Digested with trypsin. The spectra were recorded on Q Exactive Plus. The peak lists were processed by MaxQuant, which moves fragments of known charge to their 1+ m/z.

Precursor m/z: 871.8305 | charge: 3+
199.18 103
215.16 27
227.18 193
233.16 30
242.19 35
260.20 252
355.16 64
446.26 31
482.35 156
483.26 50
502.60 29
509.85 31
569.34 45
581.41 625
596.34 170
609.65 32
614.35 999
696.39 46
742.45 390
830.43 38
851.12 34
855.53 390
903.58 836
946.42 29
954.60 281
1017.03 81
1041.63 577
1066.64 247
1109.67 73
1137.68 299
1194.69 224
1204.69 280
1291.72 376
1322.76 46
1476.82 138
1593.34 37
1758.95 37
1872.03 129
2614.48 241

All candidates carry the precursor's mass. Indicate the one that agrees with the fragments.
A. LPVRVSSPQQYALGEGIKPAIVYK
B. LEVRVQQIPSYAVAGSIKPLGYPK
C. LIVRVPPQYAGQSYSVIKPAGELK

C

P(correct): 99%
Fragment annotation: 260.20 y2, 446.26 y4, 614.35 y6, 742.45 y7, 855.53 y8, 954.60 y9, 1041.63 y10, 1204.69 y11, 1291.72 y12, 1476.82 y14, 1017.03 y19++, 227.18 b2, 482.35 b4, 581.41 b5, 903.58 b8, 1066.64 b9, 1137.68 b10, 569.34 b10++, 1194.69 b11, 1322.76 b12, 830.43 b15++, 1758.95 b16, 1872.03 b17, 242.19 y2-H2O, 596.34 y6-H2O, 233.16 b4-NH3++, 696.39 b13-H2O++, 199.18 a2, 355.16 internal PAGE